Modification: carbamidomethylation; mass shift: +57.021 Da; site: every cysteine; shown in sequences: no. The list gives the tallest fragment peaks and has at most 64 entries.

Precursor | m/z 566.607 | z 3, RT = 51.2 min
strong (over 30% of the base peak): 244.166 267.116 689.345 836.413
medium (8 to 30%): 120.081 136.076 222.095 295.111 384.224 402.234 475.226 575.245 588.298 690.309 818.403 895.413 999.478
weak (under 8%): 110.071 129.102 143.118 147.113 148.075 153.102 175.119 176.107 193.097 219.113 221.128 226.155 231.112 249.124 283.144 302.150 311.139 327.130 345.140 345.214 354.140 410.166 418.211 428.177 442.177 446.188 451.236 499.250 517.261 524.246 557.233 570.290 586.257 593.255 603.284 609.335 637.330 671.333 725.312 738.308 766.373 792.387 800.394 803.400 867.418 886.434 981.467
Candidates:
  GISHEIEEISQGNER (prob. 90%)
Modified residues: none; Formula: C69H112N22O28; Bond coverage: 7 of 14; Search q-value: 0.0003; Observed mass: 1696.799 Da
Peak assignments:
895.413,b(8)+
475.226,y(4)+
766.373,b(7)+
603.284,y(5)+
524.246,b(5)+
637.330,b(6)+
586.257,y(5)-NH3+
175.119,y(1)+
609.335,a(6)+
867.418,a(8)+
110.071,imm. H
153.102,b(2)-H2O+
803.400,y(7)+
143.118,a(2)+
Another precursor seems to contribute: MYFTADGTPK (2+), giving y(1)+ 147.113, y(2)+ 244.166, b(2)+ 295.111, y(3)+ 345.214, y(4)+ 402.234, b(3)+ 442.177, y(5)+ 517.261, y(6)+ 588.298, y(7)+ 689.345, y(8)+ 836.413, y(9)+ 999.478

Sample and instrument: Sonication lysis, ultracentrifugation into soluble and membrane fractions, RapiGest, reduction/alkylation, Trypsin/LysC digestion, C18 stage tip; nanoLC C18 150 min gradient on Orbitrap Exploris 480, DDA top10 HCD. Peptides were generated by digestion with trypsin. The peptides were measured on Orbitrap Exploris 480.